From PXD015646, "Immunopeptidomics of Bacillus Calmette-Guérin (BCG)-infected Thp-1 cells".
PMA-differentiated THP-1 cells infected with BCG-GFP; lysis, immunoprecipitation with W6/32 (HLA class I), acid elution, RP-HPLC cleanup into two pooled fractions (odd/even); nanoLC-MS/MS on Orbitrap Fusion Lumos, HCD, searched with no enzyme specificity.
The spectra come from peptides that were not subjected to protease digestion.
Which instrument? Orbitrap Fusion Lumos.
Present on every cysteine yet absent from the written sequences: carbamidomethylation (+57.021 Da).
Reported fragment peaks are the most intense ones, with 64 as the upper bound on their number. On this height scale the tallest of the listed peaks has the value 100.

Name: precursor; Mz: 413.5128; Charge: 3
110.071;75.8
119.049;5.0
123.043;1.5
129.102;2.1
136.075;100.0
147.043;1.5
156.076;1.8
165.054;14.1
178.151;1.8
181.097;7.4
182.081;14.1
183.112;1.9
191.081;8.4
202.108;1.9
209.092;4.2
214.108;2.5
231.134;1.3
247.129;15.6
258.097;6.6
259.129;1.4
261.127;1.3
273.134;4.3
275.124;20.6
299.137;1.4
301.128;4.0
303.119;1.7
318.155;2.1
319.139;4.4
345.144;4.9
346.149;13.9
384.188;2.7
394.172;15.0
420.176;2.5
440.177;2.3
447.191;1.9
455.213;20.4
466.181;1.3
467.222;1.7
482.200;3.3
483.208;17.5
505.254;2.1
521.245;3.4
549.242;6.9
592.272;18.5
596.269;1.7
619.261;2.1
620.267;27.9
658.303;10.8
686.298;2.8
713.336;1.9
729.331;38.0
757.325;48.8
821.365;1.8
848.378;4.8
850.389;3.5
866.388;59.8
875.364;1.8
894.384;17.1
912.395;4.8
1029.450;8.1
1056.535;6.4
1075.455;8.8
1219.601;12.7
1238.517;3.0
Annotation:
182.08	y1
345.14	y2
482.20	y3
619.26	y4
447.19	y6²⁺
209.09	b2
346.15	b3
483.21	b4
620.27	b5
757.33	b6
894.38	b7
191.08	b2-H2O
466.18	b4-NH3
181.10	a2
318.16	a3
455.21	a4
592.27	a5
729.33	a6
866.39	a7
1238.52	prec
247.13	int. HH-CO
273.13	int. HY-CO
275.12	int. HH
301.13	int. HY
549.24	int. HHHH
110.07	H immonium
136.08	Y immonium
Proposed sequence: (pyro)-QPHHHHHYY
Certainty: 99%
Close rivals: none
Elemental formula: C58H67N19O13 | Precursor error: -0.0 ppm | Explained intensity: 78% | Bonds covered: 7 of 8 | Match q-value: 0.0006 | Protein: FMR1-interacting protein NUFIP2 (NUFIP2, Q7Z417) | Observed mass: 1237.517 Da | Residues whose order the peaks leave open: Q1-P2